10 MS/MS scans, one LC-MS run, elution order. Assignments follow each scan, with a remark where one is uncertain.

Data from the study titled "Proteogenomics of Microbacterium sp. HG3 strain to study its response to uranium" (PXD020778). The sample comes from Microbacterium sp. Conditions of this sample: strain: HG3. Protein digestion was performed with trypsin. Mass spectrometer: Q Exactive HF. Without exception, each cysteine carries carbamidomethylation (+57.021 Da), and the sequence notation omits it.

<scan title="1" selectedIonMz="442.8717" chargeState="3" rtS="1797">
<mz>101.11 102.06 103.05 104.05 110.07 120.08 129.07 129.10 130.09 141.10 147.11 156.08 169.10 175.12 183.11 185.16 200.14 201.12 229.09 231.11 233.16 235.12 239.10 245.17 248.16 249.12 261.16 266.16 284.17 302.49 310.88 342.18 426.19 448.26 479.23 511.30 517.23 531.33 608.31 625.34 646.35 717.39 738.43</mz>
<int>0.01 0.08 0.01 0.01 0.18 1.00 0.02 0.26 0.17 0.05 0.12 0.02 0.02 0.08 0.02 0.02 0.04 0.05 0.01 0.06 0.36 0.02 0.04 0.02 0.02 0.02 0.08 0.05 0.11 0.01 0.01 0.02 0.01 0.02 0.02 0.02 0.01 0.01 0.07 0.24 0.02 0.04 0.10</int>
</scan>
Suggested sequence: no reliable match

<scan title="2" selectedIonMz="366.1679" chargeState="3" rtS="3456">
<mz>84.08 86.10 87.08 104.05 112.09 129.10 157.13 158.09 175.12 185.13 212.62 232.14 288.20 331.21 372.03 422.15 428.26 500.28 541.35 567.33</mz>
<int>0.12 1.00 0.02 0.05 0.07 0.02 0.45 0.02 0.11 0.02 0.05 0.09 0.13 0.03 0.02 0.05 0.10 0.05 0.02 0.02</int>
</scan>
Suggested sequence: no peptide assigned

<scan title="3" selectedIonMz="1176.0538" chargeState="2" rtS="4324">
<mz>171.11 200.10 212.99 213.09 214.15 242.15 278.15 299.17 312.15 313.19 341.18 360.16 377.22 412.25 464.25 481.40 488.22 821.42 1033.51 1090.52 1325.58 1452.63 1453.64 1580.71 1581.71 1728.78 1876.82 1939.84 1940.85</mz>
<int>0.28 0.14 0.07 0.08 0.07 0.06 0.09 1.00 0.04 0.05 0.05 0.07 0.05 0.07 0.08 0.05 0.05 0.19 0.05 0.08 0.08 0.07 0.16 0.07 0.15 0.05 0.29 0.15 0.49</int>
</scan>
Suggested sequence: VAQLPDFGAGAM[+15.9949]SGPDGGSGVSVMK, fairly high
Fragment assignments: y2 = 278.15, y3 = 377.22, y4 = 464.25, y9 = 821.42, y11 = 1033.51, y12 = 1090.52, y16 = 1452.63, y18 = 1580.71, y21 = 1939.84, b2 = 171.11, b3 = 299.17, b4 = 412.25, int(AQ) = 200.10, int(PD) = 213.09, int(QL-CO) = 214.15, int(QL) = 242.15, int(AQL) = 313.19, int(PDF) = 360.16, int(PDFGA) = 488.22

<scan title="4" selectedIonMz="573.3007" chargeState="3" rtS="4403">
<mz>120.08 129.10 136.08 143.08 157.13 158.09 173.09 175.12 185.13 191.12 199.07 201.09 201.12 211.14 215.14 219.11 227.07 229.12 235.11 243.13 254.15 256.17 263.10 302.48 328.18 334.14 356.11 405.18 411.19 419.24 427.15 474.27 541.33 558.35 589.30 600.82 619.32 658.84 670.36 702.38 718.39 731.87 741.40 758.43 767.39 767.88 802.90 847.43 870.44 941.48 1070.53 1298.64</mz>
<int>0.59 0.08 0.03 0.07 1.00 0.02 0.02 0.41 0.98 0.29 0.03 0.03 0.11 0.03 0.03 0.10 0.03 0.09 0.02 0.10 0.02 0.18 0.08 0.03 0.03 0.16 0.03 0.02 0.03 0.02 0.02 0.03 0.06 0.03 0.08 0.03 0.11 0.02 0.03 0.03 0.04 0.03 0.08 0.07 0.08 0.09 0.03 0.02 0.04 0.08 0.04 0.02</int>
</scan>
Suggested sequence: none found

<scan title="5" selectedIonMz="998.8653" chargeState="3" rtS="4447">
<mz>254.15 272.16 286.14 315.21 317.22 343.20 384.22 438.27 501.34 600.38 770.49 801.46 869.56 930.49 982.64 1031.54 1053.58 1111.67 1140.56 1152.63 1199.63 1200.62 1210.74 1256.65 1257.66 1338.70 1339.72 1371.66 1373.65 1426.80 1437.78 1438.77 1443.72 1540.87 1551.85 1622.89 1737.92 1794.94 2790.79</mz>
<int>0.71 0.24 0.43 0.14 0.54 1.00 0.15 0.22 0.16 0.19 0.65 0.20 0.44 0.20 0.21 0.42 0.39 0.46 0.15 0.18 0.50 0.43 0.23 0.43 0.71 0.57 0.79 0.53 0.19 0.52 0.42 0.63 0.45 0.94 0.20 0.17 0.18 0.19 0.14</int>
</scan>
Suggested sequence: unknown
A peptide near this m/z would explain some peaks: VVVNAGERVEVGEVIADGPATENGELALGK (3+), giving y3 = 317.22, y5 = 501.34, y9 = 930.49, y10 = 1031.54, b11 = 1152.63, y12 = 1199.63, y13 = 1256.65, b13 = 1338.70, b14 = 1437.78

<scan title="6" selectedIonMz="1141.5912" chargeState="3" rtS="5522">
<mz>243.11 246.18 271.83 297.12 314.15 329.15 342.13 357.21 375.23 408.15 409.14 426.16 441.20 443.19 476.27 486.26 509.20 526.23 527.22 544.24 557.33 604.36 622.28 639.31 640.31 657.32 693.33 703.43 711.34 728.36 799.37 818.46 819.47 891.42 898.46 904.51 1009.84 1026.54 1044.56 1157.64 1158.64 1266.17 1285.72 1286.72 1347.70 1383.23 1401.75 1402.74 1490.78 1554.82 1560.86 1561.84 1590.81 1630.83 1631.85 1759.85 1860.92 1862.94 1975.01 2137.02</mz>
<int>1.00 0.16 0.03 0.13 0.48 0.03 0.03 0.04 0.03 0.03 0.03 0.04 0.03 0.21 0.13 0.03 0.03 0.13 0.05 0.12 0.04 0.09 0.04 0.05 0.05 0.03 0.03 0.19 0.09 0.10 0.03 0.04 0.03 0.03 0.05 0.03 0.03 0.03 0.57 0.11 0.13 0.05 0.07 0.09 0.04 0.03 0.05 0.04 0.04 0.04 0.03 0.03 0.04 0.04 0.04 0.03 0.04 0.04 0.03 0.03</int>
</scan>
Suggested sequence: no peptide assigned

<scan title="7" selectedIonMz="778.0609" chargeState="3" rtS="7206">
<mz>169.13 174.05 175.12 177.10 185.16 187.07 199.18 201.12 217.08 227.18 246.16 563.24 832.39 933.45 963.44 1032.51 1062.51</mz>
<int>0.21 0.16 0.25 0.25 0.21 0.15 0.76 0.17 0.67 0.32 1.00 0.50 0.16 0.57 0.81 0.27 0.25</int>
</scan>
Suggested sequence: not identified

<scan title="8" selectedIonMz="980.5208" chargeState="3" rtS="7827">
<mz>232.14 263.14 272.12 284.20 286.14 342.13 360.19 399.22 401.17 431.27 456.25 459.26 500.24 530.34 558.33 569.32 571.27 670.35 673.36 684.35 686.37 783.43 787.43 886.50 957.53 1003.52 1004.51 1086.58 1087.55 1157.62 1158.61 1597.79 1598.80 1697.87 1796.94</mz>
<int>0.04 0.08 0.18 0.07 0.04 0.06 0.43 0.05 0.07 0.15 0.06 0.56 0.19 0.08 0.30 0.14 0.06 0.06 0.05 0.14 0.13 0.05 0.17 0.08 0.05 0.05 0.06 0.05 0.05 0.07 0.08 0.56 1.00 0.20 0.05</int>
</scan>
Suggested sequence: LLGDDAVFVRGVEGIDLFYDETRIAR, medium
Fragment assignments: y14 = 1697.87, y15 = 1796.94, b3 = 284.20, b4 = 399.22, b7 = 684.35, b10 = 1086.58, b13++ = 686.37
Looks chimeric with: AIVGDLDVPVYVVPDEVAEAVTGFAVHR (3+), giving b5 = 456.25, b8 = 783.43, y7 = 787.43, y8 = 886.50, y9 = 957.53, y11 = 1157.62, y15 = 1597.79

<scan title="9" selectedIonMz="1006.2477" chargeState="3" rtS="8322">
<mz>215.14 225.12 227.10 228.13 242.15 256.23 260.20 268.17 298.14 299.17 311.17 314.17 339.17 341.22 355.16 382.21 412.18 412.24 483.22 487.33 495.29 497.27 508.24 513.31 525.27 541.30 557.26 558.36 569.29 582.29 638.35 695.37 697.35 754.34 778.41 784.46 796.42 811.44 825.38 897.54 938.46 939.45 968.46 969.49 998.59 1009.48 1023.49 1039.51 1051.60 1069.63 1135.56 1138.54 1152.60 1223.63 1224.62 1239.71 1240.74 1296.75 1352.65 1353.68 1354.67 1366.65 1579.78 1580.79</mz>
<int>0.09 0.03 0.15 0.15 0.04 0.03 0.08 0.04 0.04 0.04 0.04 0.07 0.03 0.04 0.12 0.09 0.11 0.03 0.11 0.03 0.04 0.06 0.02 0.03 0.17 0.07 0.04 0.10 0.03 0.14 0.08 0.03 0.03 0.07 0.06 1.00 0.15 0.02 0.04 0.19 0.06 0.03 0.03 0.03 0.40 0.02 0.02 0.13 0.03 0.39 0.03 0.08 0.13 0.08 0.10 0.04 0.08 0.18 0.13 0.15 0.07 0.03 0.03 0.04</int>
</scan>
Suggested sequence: unidentified

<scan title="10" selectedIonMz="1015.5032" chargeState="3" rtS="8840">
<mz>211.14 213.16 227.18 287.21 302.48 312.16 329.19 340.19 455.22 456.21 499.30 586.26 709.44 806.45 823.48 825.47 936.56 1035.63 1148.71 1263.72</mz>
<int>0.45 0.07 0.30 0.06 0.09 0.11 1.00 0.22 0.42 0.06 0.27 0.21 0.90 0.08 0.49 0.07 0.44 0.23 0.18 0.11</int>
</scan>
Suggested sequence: not identified